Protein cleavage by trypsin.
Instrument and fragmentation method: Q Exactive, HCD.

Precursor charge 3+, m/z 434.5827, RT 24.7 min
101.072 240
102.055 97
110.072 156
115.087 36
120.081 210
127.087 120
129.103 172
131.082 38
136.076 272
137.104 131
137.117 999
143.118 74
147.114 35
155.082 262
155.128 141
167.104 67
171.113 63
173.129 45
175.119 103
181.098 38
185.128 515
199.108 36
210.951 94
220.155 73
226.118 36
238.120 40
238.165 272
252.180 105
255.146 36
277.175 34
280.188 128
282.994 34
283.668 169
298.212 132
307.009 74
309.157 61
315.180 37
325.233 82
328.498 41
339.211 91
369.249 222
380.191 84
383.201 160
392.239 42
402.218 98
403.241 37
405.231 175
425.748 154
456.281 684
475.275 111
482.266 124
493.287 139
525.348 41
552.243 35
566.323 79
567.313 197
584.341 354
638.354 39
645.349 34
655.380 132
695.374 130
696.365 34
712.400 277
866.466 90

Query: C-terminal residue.
Arginine, symbol R.

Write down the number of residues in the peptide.
Peptide length = 13 residues.

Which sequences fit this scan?
TK[+8.0142]TPGPGAQSALR[+10.0083], 99%

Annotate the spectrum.
185.128 = y1; 298.212 = y2; 369.249 = y3; 456.281 = y4; 584.341 = y5; 655.380 = y6; 712.400 = y7; 405.231 = y8²⁺; 866.466 = y9; 482.266 = y10²⁺; 238.165 = b2; 339.211 = b3; 493.287 = b5; 567.313 = y5-NH3; 283.668 = y5-H2O²⁺; 638.354 = y6-NH3; 695.374 = y7-NH3; 220.155 = b2-H2O; 475.275 = b5-H2O; 315.180 = b7-H2O²⁺; 127.087 = internal PG-CO; 155.082 = internal PG; 171.113 = internal TP-CO; 181.098 = internal TP-H2O; 199.108 = internal TP; 226.118 = internal PGA; 309.157 = internal PGPG; 380.191 = internal PGPGA; 392.239 = internal K[+8.0142]TPG; 101.072 = imm(Q)